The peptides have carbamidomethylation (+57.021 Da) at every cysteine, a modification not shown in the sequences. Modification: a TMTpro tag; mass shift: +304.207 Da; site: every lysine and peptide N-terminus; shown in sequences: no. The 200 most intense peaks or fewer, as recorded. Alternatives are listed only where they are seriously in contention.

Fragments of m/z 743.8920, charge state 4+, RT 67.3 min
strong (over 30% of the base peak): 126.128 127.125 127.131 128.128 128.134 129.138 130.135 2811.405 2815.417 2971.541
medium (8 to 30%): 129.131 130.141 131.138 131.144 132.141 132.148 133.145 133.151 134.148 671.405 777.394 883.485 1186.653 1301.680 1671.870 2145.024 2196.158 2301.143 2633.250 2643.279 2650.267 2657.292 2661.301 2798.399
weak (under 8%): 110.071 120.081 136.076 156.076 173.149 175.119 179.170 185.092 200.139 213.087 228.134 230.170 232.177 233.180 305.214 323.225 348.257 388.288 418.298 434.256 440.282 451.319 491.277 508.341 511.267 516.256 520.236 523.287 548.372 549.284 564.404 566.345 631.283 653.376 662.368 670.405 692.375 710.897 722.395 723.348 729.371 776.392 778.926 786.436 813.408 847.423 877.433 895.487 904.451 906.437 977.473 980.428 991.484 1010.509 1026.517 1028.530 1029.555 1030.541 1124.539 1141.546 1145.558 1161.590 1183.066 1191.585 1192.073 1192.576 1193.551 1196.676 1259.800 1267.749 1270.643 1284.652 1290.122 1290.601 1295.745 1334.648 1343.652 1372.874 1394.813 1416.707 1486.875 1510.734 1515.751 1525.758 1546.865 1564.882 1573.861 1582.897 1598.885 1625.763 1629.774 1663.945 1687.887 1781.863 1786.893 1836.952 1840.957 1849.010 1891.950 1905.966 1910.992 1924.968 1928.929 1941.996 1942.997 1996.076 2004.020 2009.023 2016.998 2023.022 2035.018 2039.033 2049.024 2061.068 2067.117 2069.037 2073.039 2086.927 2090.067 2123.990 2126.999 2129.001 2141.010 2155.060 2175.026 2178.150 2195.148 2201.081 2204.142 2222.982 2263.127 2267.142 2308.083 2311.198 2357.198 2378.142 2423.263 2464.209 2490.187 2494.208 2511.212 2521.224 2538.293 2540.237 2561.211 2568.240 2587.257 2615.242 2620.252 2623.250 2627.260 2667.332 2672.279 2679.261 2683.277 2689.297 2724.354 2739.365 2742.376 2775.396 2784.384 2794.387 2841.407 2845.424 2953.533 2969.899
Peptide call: EDLDEAFKDDRFPDYGK
Confidence: 99%
Molecular formula: C115[13C]21H205N25[15N]6O42 | Error: +0.1 ppm | Intensity explained: 50% | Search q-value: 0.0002 | Species: Rattus norvegicus | Measured neutral mass: 2971.539 Da | Residues whose order the peaks leave open: none
Explained peaks: y1 = 451.319; y2 = 508.341; y3 = 671.405; y4 = 786.436; y5 = 883.485; y7 = 1186.653; y8 = 1301.680; y9 = 1416.707; y10 = 1849.010; y11 = 1996.076; y12 = 2067.117; y13 = 2196.158; y14 = 2311.198; b1 = 434.256; b2 = 549.284; b3 = 662.368; b4 = 777.394; b5 = 906.437; b6 = 977.473; b7 = 1124.539; b8 2+ = 778.926; b9 = 1671.870; b10 = 1786.893; b11 = 1942.997; b12 = 2090.067; y8-NH3 = 1284.652; y13-H2O = 2178.150; b12-NH3 = 2073.039; internal DRFP = 516.256; immonium F = 120.081; immonium Y = 136.076; tag ion = 305.214; reporter ion = 126.128; reporter ion = 127.125; reporter ion = 127.131; reporter ion = 128.128; reporter ion = 128.134; reporter ion = 129.131; reporter ion = 129.138; reporter ion = 130.135; reporter ion = 130.141; reporter ion = 131.138; reporter ion = 131.144; reporter ion = 132.141; reporter ion = 132.148; reporter ion = 133.145; reporter ion = 133.151; reporter ion = 134.148

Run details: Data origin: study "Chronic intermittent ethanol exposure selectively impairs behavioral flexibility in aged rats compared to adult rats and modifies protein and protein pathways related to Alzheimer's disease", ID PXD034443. Organism of origin: Rattus norvegicus. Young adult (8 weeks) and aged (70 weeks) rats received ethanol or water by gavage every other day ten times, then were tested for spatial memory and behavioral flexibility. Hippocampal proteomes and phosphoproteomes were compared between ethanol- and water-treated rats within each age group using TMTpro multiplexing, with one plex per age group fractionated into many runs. Experimental condition: material: hippocampus; time: young adult (8 weeks old at start); tmt mix: ethanol gavage and water gavage rats; fraction: 17. The protease here was trypsin. The experiment used Q Exactive HF as its mass spectrometer.